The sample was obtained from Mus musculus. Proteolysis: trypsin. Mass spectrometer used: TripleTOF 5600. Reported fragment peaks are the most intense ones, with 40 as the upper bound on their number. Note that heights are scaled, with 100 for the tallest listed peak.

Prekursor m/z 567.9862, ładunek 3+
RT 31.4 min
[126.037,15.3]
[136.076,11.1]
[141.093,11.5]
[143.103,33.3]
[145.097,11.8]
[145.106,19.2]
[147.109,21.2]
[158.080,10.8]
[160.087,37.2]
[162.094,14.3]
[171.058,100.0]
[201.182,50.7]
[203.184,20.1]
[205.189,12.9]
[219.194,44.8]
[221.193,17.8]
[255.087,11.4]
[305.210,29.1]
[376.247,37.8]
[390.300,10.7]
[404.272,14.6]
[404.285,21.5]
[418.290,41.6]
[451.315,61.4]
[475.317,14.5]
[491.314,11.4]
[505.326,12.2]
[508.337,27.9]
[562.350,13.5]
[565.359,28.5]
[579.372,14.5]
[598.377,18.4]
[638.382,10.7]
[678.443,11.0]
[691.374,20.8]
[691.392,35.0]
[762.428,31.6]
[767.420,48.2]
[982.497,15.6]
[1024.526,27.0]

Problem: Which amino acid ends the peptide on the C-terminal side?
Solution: Lysine, i.e. K.

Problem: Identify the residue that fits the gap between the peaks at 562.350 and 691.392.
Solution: Peak-to-peak difference 129.042; matches glutamate (E), residue mass 129.043.

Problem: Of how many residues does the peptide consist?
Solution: Length: 10 residues.

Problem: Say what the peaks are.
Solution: 451.315 is y1+ | 565.359 is y2+ | 678.443 is y3+ | 418.290 is b1+ | 505.326 is b2+ | 562.350 is b3+ | 691.392 is b4+ | 762.428 is b5+ | 1024.526 is b7+ | 390.300 is a1+ | 305.210 is tag ion

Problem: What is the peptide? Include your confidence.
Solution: [+304.2054]-LSGEAFDINK[+304.2054]
Estimated confidence: almost certain, 99%